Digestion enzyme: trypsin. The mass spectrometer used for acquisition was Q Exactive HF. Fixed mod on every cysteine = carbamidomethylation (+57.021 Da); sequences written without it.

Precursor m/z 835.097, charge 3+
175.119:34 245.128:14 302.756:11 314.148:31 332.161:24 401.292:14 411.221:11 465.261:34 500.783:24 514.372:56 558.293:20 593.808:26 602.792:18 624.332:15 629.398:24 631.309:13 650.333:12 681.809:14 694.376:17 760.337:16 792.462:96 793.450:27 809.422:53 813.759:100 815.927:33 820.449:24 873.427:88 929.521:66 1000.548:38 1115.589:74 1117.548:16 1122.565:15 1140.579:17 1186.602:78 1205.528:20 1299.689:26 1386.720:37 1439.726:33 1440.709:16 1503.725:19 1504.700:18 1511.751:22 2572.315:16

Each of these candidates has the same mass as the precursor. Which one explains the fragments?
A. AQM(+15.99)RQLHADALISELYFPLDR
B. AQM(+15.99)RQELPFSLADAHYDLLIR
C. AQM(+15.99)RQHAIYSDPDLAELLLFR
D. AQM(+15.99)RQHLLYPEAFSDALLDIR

(B)
A count of matched b and y ions gives 2 for A, 22 for B, 2 for C and 3 for D.

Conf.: 0.99
Fragment annotation:
mz,ion
175.119,y1
245.128,int PF
314.148,int PFS-H2O
332.161,int PFS
401.292,y3
465.261,y7²⁺
500.783,y8²⁺
514.372,y4
558.293,y9²⁺
593.808,y10²⁺
602.792,b10²⁺
629.398,y5
631.309,b5
650.333,b11-H2O²⁺
760.337,b6
792.462,y6
809.422,b7-CH4SO
813.759,parent-CH4SO³⁺
815.927,y14²⁺
873.427,b7
929.521,y7
1000.548,y8
1115.589,y9
1117.548,b9
1140.579,b10-CH4SO
1186.602,y10
1299.689,y11
1386.720,y12
1439.726,b13-CH4SO
1503.725,b13